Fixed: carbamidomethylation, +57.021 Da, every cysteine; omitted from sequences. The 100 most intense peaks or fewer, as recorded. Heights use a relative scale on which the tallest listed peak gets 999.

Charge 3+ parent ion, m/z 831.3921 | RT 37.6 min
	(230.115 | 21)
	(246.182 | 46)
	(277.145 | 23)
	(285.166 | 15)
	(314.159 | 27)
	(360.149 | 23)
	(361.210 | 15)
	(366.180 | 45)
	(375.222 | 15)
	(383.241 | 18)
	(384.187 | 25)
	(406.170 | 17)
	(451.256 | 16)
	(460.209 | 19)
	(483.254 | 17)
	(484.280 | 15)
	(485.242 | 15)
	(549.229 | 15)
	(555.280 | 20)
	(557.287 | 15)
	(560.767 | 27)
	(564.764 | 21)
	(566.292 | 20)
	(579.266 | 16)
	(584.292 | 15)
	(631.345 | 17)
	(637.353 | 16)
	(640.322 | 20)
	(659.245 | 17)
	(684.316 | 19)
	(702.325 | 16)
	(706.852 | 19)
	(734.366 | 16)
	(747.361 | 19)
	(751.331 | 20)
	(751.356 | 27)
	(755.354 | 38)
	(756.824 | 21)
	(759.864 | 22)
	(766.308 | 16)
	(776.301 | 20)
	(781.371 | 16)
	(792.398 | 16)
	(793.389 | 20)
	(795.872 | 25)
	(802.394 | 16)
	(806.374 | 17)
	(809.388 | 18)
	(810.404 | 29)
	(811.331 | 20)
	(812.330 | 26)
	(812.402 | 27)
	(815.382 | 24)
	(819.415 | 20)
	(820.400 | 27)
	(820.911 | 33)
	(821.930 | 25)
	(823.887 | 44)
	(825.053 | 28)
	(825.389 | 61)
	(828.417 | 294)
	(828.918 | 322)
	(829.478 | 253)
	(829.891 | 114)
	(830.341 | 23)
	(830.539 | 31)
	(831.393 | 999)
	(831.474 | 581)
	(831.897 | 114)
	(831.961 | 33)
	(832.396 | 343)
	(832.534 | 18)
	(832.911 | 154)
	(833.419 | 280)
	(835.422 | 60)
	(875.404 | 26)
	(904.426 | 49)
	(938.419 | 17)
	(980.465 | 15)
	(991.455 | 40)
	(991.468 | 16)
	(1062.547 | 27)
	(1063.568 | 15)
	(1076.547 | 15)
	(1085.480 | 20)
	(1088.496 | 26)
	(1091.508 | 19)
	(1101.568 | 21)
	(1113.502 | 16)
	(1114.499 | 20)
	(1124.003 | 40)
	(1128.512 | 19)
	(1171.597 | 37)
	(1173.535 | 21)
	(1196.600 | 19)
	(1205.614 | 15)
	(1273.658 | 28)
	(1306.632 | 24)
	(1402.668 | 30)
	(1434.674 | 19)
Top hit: KGESMLNDVNYLHSPETSEDVK
Probability: 99%
Modifications: none | Mass error: +0.3 ppm | Backbone bonds with an ion: 10 of 21 | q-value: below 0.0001 | Neutral mass: 2491.154 Da | Order taken from the database: K1-M5, L6-D8, Y11-L12, P15-E19
Matched peaks: 246.18 y2, 361.21 y3, 904.43 y8, 991.46 y9, 1128.51 y10, 564.76 y10^2, 759.86 y13^2, 809.39 y14^2, 980.47 y17^2, 875.40 b8, 1088.50 b10, 751.36 b13^2, 1124.00 b20^2, 1173.54 b21^2, 384.19 b4-H2O, 825.39 parent-H2O^3, 831.39 parent^3

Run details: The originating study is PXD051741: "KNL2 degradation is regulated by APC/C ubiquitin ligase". Biological source: Arabidopsis thaliana. Sample details: extract: IgG bead affinity purification, in-gel tryptic digest. The sample was digested using trypsin. Instrument = maXis.